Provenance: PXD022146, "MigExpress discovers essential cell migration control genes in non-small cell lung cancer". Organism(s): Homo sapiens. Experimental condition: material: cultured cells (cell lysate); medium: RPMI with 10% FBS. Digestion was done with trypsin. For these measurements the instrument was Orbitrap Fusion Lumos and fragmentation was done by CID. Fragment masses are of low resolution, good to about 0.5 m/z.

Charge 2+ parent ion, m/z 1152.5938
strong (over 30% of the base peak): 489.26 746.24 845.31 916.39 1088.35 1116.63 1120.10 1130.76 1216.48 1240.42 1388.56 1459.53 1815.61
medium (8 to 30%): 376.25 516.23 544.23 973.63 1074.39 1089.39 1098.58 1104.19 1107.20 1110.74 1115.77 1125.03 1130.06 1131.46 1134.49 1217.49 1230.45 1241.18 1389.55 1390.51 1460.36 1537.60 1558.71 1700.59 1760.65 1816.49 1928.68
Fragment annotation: 376.25 (y1+ +K(tmt)); 489.26 (y2+ +I); 1074.39 (y6+); 1216.48 (y8+ +AA); 1388.56 (y10+ +GD); 1459.53 (y11+ +A); 1558.71 (y12+ +V); 1760.65 (y13+ +W(ox)); 544.23 (b3+ +(tmt)-SNI); 746.24 (b4+ +W(ox)); 845.31 (b5+ +V); 916.39 (b6+ +A); 1088.35 (b8+ +GD); 1230.45 (b10+ +AA); 1537.60 (b12+ +C(cam)F); 1700.59 (b13+ +Y); 1815.61 (b14+ +D); 1928.68 (b15+ +I); 516.23 (a3+); 1131.46 (a9+); 1089.39 (b8+ 13C); 1217.49 (y8+ 13C); 1389.55 (y10+ 13C); 1460.36 (y11+ 13C); 1816.49 (b14+ 13C)
Proposed sequence: (tmt)-SNIW(ox)VAGDAAC(cam)FYDIK(tmt)
ID confidence: 90%
Theoretical neutral mass: 2303.1662 Da
Precursor error: +3.0 ppm
Cleavages seen: 10 of 15
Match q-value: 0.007
Species: Homo sapiens